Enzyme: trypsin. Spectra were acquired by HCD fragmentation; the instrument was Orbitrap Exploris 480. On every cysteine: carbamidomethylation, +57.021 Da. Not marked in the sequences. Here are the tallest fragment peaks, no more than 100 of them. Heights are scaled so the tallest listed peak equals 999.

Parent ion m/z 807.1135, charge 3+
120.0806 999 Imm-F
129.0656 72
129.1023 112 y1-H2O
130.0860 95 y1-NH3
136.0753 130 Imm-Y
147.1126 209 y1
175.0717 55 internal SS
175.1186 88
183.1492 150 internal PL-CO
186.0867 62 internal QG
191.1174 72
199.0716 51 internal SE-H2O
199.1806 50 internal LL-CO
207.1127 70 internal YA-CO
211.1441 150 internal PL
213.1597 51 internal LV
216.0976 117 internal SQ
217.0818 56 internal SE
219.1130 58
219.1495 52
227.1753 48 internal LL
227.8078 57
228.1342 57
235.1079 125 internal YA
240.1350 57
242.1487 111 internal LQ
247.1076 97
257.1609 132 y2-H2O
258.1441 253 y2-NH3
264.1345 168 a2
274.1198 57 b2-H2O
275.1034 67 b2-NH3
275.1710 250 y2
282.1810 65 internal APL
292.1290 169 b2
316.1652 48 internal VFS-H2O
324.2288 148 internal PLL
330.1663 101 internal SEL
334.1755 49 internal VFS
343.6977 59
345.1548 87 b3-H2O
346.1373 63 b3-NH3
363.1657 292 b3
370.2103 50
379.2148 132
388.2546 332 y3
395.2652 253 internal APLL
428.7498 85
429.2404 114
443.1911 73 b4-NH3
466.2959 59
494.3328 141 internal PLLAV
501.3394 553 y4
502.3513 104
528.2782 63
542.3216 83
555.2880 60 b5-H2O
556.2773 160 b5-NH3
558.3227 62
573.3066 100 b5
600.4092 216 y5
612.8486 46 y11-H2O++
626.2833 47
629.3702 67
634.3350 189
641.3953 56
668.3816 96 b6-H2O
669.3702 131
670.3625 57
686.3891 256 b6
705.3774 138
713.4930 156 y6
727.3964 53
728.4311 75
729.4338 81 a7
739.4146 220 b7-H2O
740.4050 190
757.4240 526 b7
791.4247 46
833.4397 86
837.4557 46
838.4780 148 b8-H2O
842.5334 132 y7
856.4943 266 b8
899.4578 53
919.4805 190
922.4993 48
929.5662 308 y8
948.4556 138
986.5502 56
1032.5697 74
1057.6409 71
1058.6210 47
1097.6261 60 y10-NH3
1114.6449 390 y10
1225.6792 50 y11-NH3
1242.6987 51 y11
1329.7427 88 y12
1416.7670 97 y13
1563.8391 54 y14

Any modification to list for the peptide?
Nope.

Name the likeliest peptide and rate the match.
QYAPLLAVFSSQGQSELVLLQK
Chance of being right: 99%

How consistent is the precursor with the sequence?
The calculated m/z equals 807.1126; accordingly, the error equals +1.2 ppm.

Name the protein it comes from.
eIF5-mimic protein 1 (Bzw2, Q91VK1), residues 324 to 345.

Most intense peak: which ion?
The ion observed at m/z 120.0806 is Imm-F. It represents the immonium ion of phenylalanine.

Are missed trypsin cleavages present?
The peptide contains none.